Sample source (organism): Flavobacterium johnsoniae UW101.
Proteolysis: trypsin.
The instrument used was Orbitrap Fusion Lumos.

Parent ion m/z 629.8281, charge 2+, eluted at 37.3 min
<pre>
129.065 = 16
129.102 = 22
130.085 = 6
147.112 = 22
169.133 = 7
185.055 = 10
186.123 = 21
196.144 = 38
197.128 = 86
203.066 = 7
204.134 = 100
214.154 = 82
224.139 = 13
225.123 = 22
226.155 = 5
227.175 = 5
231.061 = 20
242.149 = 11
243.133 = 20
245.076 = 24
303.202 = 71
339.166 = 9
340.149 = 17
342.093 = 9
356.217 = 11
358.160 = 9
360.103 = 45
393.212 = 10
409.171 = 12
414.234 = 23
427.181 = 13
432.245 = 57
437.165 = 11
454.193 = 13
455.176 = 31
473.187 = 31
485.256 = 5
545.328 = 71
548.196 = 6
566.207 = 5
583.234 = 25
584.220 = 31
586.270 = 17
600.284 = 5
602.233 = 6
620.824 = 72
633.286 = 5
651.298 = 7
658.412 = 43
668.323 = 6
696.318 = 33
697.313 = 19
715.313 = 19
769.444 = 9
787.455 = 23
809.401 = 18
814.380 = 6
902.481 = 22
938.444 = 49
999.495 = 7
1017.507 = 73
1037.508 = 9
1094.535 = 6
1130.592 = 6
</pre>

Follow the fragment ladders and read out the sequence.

The neutral mass is 1257.642 Da for the 2+ precursor at m/z 629.8281.

y series read C-terminus first; origin at water plus a proton (19.018):
y1 147.112: +128.094 = K
y2 204.134: +57.022 = G
y3 303.202: +99.068 = V
y4 432.245: +129.043 = E
y5 545.328: +113.083 = L/I
y6 658.412: +113.084 = L/I
y7 787.455: +129.043 = E
y8 902.481: +115.026 = D
y9 1017.507: +115.026 = D
y10 1130.592: +113.085 = L/I
From the final y ion to the full peptide (MH+): 128.06 = Q

The matched peptide reads QIDDEIIEVGK and has a calculated mass of 1257.645 Da. The ladders do not distinguish L from I.

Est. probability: 99%
Peak labels: 129.102 = y1-H2O+; 130.085 = y1-NH3+; 147.112 = y1+; 186.123 = y2-H2O+; 203.066 = DD-CO internal; 204.134 = y2+; 214.154 = a2+; 224.139 = b2-H2O+; 225.123 = b2-NH3+; 227.175 = II internal; 231.061 = DD internal; 242.149 = b2+; 243.133 = EI internal; 245.076 = DE internal; 303.202 = y3+; 339.166 = b3-H2O+; 340.149 = b3-NH3+; 342.093 = DDE-H2O internal; 356.217 = EII internal; 358.160 = DEI internal; 360.103 = DDE internal; 414.234 = y4-H2O+; 432.245 = y4+; 454.193 = b4-H2O+; 455.176 = b4-NH3+; 473.187 = IDDE internal; 545.328 = y5+; 583.234 = b5-H2O+; 584.220 = b5-NH3+; 620.824 = prec-H2O++; 658.412 = y6+; 696.318 = b6-H2O+; 769.444 = y7-H2O+; 787.455 = y7+; 809.401 = b7-H2O+; 902.481 = y8+; 938.444 = b8-H2O+; 999.495 = y9-H2O+; 1017.507 = y9+; 1037.508 = b9-H2O+; 1094.535 = b10-H2O+; 1130.592 = y10+